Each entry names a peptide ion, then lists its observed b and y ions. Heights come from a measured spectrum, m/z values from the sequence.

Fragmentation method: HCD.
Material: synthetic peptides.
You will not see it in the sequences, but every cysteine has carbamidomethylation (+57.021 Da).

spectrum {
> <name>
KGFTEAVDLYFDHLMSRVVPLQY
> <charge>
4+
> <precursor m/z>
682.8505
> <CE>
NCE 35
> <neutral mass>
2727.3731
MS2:
mass=182.081, height=84 y1 | mass=186.124, height=3 b2 | mass=310.140, height=4 y2 | mass=333.192, height=4 b3 | mass=434.240, height=3 b4
mass=520.277, height=4 y4 | mass=562.785, height=2 b10^2 | mass=563.282, height=7 b5 | mass=634.320, height=20 b6 | mass=670.996, height=42 b17^3
mass=704.019, height=45 b18^3 | mass=733.388, height=9 b7 | mass=737.042, height=100 b19^3 | mass=762.362, height=10 b13^2 | mass=769.393, height=37 b20^3
mass=807.087, height=24 b21^3 | mass=818.904, height=7 b14^2 | mass=848.415, height=21 b8 | mass=848.426, height=21 y21^3 | mass=849.774, height=8 b22^3
mass=961.499, height=11 b9 | mass=1005.991, height=2 b17^2 | mass=1055.525, height=8 b18^2 | mass=1105.059, height=24 b19^2 | mass=1124.562, height=5 b10
mass=1210.128, height=7 b21^2 | mass=1386.658, height=3 b12
}

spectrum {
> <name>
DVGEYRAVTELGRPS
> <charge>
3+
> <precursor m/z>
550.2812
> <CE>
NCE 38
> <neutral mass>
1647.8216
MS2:
mass=106.050, height=14 y1 | mass=203.103, height=42 y2 | mass=215.103, height=71 b2 | mass=272.124, height=2 b3 | mass=416.225, height=20 y4
mass=529.309, height=21 y5 | mass=543.307, height=4 y10^2 | mass=617.309, height=8 b11^2 | mass=624.838, height=35 y11^2 | mass=658.352, height=11 y6
mass=689.360, height=6 y12^2 | mass=717.870, height=100 y13^2 | mass=759.400, height=17 y7 | mass=772.397, height=3 b14^2 | mass=791.368, height=3 b7
mass=929.505, height=10 y9
}

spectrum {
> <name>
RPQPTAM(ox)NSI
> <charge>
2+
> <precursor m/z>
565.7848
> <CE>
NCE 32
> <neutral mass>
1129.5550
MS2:
mass=132.102, height=11 y1 | mass=219.134, height=29 y2 | mass=254.161, height=36 b2 | mass=290.664, height=2 b5^2 | mass=326.182, height=7 b6^2
mass=333.177, height=6 y3 | mass=382.220, height=70 b3 | mass=399.700, height=30 b7^2 | mass=456.721, height=19 b8^2 | mass=479.272, height=3 b4
mass=480.212, height=4 y4 | mass=500.237, height=45 b9^2 | mass=580.320, height=30 b5 | mass=651.357, height=87 b6 | mass=749.350, height=8 y7
mass=798.393, height=100 b7 | mass=912.436, height=39 b8 | mass=999.468, height=18 b9
}

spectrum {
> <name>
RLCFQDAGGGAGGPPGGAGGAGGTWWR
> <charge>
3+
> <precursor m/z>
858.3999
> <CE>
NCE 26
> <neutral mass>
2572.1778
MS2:
mass=175.119, height=14 y1 | mass=361.198, height=4 y2 | mass=531.743, height=9 b10^2 | mass=547.278, height=4 y3 | mass=567.261, height=5 b11^2
mass=595.772, height=6 b12^2 | mass=615.294, height=14 y13^2 | mass=624.283, height=9 b13^2 | mass=663.821, height=100 y14^2 | mass=672.809, height=5 b14^2
mass=692.331, height=12 y15^2 | mass=705.347, height=10 y5 | mass=705.350, height=10 b5 | mass=756.361, height=5 y17^2 | mass=762.368, height=15 y6
mass=778.357, height=4 b17^2 | mass=813.876, height=5 b18^2 | mass=820.377, height=10 b6 | mass=833.405, height=6 y7 | mass=890.427, height=6 y8
mass=891.414, height=10 b7 | mass=947.448, height=21 y9 | mass=948.436, height=12 b8 | mass=1018.485, height=5 y10 | mass=1062.479, height=8 b10
mass=1075.507, height=12 y11 | mass=1132.528, height=6 y12 | mass=1133.516, height=12 b11 | mass=1190.537, height=8 b12 | mass=1229.581, height=32 y13
mass=1247.559, height=49 b13 | mass=1326.634, height=11 y14
}

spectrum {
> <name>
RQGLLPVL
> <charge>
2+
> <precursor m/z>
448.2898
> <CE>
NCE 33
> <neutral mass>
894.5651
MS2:
mass=132.102, height=14 y1 | mass=228.140, height=1 b4^2 | mass=231.170, height=1 y2 | mass=284.682, height=2 b5^2 | mass=328.223, height=8 y3
mass=333.208, height=2 b6^2 | mass=342.188, height=2 b3 | mass=441.307, height=1 y4 | mass=455.272, height=18 b4 | mass=568.357, height=100 b5
mass=665.409, height=1 b6 | mass=764.478, height=14 b7
}

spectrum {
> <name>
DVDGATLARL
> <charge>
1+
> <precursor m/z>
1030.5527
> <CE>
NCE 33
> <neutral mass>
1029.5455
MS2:
mass=215.103, height=2 b2 | mass=288.203, height=2 y2 | mass=359.240, height=3 y3 | mass=387.151, height=3 b4 | mass=458.188, height=4 b5
mass=472.324, height=2 y4 | mass=559.236, height=8 b6 | mass=573.372, height=1 y5 | mass=672.320, height=2 b7 | mass=701.430, height=100 y7
mass=816.457, height=3 y8 | mass=899.458, height=9 b9 | mass=915.526, height=29 y9
}

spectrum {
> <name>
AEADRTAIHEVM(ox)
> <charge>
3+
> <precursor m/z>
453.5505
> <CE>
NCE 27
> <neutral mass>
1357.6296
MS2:
mass=166.053, height=15 y1 | mass=201.087, height=22 b2 | mass=265.122, height=10 y2 | mass=272.124, height=1 b3 | mass=272.130, height=1 b5^2
mass=322.654, height=1 b6^2 | mass=322.657, height=1 y5^2 | mass=358.172, height=1 b7^2 | mass=358.176, height=1 y6^2 | mass=394.164, height=2 y3
mass=414.714, height=1 b8^2 | mass=483.244, height=9 b9^2 | mass=486.750, height=3 y8^2 | mass=531.223, height=7 y4 | mass=543.252, height=1 b5
mass=544.264, height=6 y9^2 | mass=579.782, height=100 y10^2 | mass=597.299, height=4 b11^2 | mass=644.300, height=35 b6 | mass=644.304, height=35 y11^2
mass=644.307, height=35 y5 | mass=715.337, height=2 b7 | mass=715.344, height=2 y6 | mass=816.392, height=1 y7 | mass=828.421, height=2 b8
mass=965.480, height=1 b9
}

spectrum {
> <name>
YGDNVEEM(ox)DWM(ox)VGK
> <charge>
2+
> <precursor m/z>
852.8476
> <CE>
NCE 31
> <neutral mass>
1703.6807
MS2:
mass=147.113, height=17 y1 | mass=204.134, height=100 y2 | mass=221.092, height=28 b2 | mass=303.203, height=52 y3 | mass=336.119, height=43 b3
mass=449.694, height=1 y7^2 | mass=450.162, height=54 b4 | mass=450.238, height=45 y4 | mass=549.230, height=44 b5 | mass=628.270, height=2 y10^2
mass=636.317, height=40 y5 | mass=678.273, height=9 b6 | mass=751.344, height=26 y6 | mass=807.316, height=6 b7 | mass=898.380, height=26 y7
mass=954.351, height=3 b8 | mass=1027.422, height=39 y8 | mass=1069.378, height=5 b9 | mass=1156.465, height=74 y9 | mass=1255.533, height=15 y10
mass=1369.576, height=4 y11 | mass=1402.493, height=1 b11 | mass=1541.625, height=2 y13
}

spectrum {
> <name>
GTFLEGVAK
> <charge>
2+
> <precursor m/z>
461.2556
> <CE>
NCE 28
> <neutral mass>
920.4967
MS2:
mass=147.113, height=13 y1 | mass=159.076, height=34 b2 | mass=218.150, height=26 y2 | mass=252.145, height=1 y5^2 | mass=306.145, height=8 b3
mass=308.687, height=1 y6^2 | mass=317.218, height=4 y3 | mass=374.240, height=45 y4 | mass=382.221, height=30 y7^2 | mass=419.229, height=2 b4
mass=432.745, height=2 y8^2 | mass=503.282, height=100 y5 | mass=548.271, height=1 b5 | mass=605.293, height=1 b6 | mass=616.366, height=87 y6
mass=763.435, height=68 y7
}

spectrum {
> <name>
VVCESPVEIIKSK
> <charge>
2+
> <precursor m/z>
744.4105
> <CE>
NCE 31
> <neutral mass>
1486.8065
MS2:
mass=147.113, height=20 y1 | mass=199.144, height=44 b2 | mass=234.145, height=37 y2 | mass=359.175, height=36 b3 | mass=362.240, height=24 y3
mass=475.324, height=19 y4 | mass=488.217, height=11 b4 | mass=588.408, height=10 y5 | mass=645.342, height=95 y11^2 | mass=694.876, height=23 y12^2
mass=717.451, height=9 y6 | mass=913.572, height=100 y8 | mass=1000.604, height=58 y9 | mass=1126.581, height=10 b10 | mass=1129.646, height=37 y10
mass=1289.677, height=59 y11
}

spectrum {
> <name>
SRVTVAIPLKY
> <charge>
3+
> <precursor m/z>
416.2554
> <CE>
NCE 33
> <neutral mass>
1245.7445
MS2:
mass=182.081, height=2 y1 | mass=222.632, height=1 b4^2 | mass=244.140, height=3 b2 | mass=260.660, height=22 y4^2 | mass=272.166, height=1 b5^2
mass=307.685, height=1 b6^2 | mass=310.176, height=38 y2 | mass=343.209, height=1 b3 | mass=423.260, height=8 y3 | mass=444.257, height=10 b4
mass=502.313, height=2 y9^2 | mass=520.313, height=37 y4 | mass=543.325, height=29 b5 | mass=614.362, height=100 b6 | mass=633.397, height=2 y5
mass=704.434, height=1 y6 | mass=727.446, height=6 b7
}

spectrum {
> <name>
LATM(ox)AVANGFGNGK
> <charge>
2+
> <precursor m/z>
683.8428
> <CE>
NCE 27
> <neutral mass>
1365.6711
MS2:
mass=147.113, height=4 y1 | mass=185.128, height=16 b2 | mass=204.134, height=9 y2 | mass=286.176, height=12 b3 | mass=318.177, height=4 y3
mass=375.199, height=19 y4 | mass=433.212, height=9 b4 | mass=504.249, height=17 b5 | mass=522.267, height=7 y5 | mass=541.258, height=14 y11^2
mass=579.289, height=23 y6 | mass=591.782, height=50 y12^2 | mass=603.317, height=14 b6 | mass=627.301, height=5 y13^2 | mass=674.354, height=7 b7
mass=693.331, height=37 y7 | mass=764.369, height=100 y8 | mass=788.397, height=3 b8 | mass=845.419, height=2 b9 | mass=863.437, height=55 y9
mass=934.474, height=59 y10 | mass=992.487, height=2 b10 | mass=1049.508, height=1 b11 | mass=1081.510, height=17 y11 | mass=1163.551, height=2 b12
mass=1182.557, height=9 y12 | mass=1220.573, height=1 b13 | mass=1253.594, height=2 y13
}

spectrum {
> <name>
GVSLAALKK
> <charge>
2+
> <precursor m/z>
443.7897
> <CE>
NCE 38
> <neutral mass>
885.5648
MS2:
mass=147.113, height=38 y1 | mass=157.097, height=85 b2 | mass=244.129, height=44 b3 | mass=265.687, height=2 y5^2 | mass=275.208, height=100 y2
mass=322.229, height=3 y6^2 | mass=365.745, height=5 y7^2 | mass=370.737, height=1 b8^2 | mass=388.292, height=35 y3 | mass=459.329, height=39 y4
mass=530.366, height=97 y5 | mass=643.450, height=20 y6 | mass=730.482, height=54 y7 | mass=740.466, height=1 b8
}